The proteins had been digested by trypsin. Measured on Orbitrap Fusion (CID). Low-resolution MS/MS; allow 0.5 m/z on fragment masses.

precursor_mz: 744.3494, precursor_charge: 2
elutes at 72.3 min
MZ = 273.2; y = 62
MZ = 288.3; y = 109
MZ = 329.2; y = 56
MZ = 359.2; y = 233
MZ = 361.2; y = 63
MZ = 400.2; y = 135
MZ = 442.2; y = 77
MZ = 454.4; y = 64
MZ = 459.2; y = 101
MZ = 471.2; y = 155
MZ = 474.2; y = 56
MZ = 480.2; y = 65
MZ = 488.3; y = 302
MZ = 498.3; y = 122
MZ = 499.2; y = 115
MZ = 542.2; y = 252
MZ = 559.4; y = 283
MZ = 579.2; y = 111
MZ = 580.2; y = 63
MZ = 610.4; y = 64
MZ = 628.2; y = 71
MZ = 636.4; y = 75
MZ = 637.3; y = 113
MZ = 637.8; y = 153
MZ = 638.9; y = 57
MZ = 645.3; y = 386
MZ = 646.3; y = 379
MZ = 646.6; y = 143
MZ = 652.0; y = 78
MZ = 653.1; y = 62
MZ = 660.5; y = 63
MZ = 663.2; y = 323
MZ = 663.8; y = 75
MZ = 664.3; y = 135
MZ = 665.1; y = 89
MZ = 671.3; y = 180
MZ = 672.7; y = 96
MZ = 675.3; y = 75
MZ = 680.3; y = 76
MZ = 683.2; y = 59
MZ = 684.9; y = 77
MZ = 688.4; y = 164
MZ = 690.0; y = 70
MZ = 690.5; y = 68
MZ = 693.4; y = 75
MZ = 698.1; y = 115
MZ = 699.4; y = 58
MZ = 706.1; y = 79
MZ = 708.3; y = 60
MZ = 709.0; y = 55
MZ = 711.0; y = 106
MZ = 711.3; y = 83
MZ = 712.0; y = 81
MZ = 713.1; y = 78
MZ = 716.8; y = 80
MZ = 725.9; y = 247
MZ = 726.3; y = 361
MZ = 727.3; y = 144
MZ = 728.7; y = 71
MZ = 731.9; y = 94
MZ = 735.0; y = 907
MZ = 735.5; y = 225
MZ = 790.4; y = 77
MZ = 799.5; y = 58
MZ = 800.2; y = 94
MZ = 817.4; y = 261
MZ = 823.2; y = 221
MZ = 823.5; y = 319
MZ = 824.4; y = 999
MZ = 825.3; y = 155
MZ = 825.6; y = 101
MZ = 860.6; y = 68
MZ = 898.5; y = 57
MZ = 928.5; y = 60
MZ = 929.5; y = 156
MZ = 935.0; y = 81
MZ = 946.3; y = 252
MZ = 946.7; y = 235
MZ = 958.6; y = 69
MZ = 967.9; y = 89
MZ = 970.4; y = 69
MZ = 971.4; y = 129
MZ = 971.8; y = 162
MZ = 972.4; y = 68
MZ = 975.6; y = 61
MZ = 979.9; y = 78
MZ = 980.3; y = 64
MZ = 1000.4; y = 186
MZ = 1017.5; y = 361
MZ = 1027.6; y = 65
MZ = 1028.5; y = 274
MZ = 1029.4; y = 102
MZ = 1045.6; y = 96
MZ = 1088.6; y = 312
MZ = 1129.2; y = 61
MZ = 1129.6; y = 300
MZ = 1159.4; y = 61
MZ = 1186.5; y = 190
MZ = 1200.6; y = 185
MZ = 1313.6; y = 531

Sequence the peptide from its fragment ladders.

Precursor neutral mass is 1486.684 Da (m/z 744.3494, charge state 2+).

Reading the y ions from the C-terminus, with water plus a proton (19.018) as the start:
y2 288.3: +269.3 = a gap that fits L/I + R (order open)
y3 359.2: +70.9 = A
y4 488.3: +129.1 = E
y5 559.4: +71.1 = A
y6 688.4: +129.0 = E
y7 817.4: +129.0 = E
y8 946.3: +128.9 = E
y9 1017.5: +71.2 = A
y10 1088.6: +71.1 = A
Delta mass, final y ion to intact peptide (MH+): 399.1 = a gap, left open

Beginning at a proton (1.007), read the b ions from the N-terminus:
b(n) 329.2: +328.2 = a gap, left open
b(n) 400.2: +71.0 = A
b(n) 471.2: +71.0 = A
b(n) 542.2: +71.0 = A
b(n) 800.2: +258.0 = maybe E + E
b(n) 929.5: +129.3 = E
b(n) 1000.4: +70.9 = A
b(n) 1129.6: +129.2 = E
b(n) 1200.6: +71.0 = A
b(n) 1313.6: +113.0 = L/I
Step from the last b ion to MH+ less water: 156.1 = R

What the steps support is <328.2>AAAEEEAEALR; they leave the rest open. Each L may be isoleucine.

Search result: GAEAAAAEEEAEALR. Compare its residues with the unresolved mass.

Gap 328.2 -> GAEA (328.138)
The whole peptide comes to 1486.690 Da, against 1486.684 measured.

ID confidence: very strong, 99%
Ions assigned: 288.3: y2+; 329.2: b4+; 359.2: y3+; 400.2: b5+; 471.2: b6+; 488.3: y4+; 542.2: b7+; 559.4: y5+; 688.4: y6+; 735.0: p-H2O++; 799.5: y7-H2O+; 800.2: b9+; 817.4: y7+; 928.5: y8-H2O+; 929.5: b10+; 946.3: y8+; 1000.4: b11+; 1017.5: y9+; 1088.6: y10+; 1129.6: b12+; 1200.6: b13+; 1313.6: b14+